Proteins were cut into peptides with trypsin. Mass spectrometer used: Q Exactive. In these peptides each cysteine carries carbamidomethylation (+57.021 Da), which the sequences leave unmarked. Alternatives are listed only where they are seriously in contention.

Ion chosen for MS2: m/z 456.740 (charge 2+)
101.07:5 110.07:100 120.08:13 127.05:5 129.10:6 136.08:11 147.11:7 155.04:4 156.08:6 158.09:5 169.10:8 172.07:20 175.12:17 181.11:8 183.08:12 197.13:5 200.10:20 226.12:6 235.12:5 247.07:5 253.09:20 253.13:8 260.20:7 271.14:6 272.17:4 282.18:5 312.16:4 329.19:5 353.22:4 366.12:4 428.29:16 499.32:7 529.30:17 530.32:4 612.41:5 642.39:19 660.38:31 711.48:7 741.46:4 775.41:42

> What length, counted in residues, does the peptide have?
Residue count: 7.

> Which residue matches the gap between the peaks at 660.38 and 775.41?
The gap equals 115.03 and corresponds to aspartate (D), which has a residue mass of 115.03.

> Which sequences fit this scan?
- HDMLQLR (fairly confident, 85%)
- another sequence or form (doubtful, 15%)

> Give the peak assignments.
101.07 = Imm-Q | 110.07 = Imm-H | 158.09 = y1-NH3 | 175.12 = y1 | 247.07 = internal DM | 253.09 = b2 | 366.12 = b3-H2O | 660.38 = y5 | 775.41 = y6

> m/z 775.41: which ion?
The peak at m/z 775.41 is assigned to y6, which represents the last 6 residues (DMLQLR), charge 1+.